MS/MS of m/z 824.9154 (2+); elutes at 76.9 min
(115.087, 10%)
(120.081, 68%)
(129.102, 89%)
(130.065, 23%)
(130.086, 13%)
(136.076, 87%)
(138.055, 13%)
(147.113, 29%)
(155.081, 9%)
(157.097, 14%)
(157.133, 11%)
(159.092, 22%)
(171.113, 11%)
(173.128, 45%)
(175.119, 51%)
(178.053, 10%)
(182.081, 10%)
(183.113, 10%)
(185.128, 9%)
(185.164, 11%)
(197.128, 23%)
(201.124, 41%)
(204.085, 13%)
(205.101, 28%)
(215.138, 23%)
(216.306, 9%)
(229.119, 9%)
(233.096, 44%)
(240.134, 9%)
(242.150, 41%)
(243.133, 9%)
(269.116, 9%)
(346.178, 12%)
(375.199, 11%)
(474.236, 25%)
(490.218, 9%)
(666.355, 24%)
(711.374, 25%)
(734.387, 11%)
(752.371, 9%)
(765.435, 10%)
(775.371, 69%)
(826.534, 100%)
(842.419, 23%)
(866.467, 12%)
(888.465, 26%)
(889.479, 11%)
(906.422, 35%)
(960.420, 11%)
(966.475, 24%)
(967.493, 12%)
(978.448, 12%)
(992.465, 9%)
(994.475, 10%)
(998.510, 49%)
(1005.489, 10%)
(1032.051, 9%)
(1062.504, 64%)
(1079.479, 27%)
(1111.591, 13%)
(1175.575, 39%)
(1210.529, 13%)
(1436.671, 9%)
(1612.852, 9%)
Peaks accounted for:
175.119: y1 +R
775.371: y6
906.422: y7 +M
1005.489: y8 +V
1062.504: y9 +G
1175.575: y10 +I
233.096: b2 +TM
346.178: b3 +L
474.236: b4 +Q
711.374: y6-CH4SO
842.419: y7-CH4SO
998.510: y9-CH4SO
1111.591: y10-CH4SO
205.101: a2
Top candidate: TMLQIGVMPM(ox)LNER 0.98
Mods: oxidation on M10 | Chemical formula: C69H121N19O21S3 | Mass error: +1.0 ppm | Bonds covered: 8 of 13 | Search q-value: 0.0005 | Taxon: Homo sapiens | Observed mass: 1647.816 Da

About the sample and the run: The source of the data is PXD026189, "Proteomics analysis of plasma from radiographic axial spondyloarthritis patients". Sample source (organism): Homo sapiens. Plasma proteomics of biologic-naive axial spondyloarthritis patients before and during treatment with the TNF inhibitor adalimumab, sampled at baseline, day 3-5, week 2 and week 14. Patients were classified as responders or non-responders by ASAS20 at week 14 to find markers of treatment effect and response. Sample details: material: depleted plasma; treatment: adalimumab; clinical group: axial spondyloarthritis, non-responder. Peptides were produced with trypsin as the protease. Data acquired on Q Exactive HF.